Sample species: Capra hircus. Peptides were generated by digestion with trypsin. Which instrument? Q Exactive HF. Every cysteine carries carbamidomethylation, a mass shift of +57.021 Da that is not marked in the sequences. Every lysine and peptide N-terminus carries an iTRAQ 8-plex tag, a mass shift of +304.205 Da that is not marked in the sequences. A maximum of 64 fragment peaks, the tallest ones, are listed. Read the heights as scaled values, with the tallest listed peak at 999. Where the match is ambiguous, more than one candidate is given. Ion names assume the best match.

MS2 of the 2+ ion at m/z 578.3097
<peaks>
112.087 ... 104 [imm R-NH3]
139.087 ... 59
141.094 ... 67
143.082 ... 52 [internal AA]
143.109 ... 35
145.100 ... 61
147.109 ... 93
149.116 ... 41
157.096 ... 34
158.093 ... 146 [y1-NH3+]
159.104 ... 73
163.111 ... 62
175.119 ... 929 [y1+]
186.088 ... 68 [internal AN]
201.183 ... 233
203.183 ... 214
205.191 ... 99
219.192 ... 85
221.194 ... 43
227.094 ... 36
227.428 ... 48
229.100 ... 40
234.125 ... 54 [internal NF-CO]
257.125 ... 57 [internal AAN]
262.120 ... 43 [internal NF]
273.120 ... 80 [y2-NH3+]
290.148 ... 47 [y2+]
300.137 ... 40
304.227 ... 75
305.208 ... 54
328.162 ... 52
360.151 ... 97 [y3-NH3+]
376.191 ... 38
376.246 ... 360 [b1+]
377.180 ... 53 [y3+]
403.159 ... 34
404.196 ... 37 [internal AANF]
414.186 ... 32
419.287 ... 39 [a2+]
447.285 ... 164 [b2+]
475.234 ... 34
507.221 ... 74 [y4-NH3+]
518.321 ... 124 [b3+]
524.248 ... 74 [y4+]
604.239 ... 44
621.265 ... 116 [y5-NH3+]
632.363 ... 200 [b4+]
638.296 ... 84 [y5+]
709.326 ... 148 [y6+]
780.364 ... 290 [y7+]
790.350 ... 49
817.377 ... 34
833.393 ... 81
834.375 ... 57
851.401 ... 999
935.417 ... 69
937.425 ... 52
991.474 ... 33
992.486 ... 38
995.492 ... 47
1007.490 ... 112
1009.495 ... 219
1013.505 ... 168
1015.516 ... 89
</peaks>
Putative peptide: AAANFSDR (90%)
Elemental formula: C42[13C]7H78N15[15N]O16 | Calculated monoisotopic mass: 1154.5987 Da | Share of listed intensity explained: 48% | Protein's organism: Capra hircus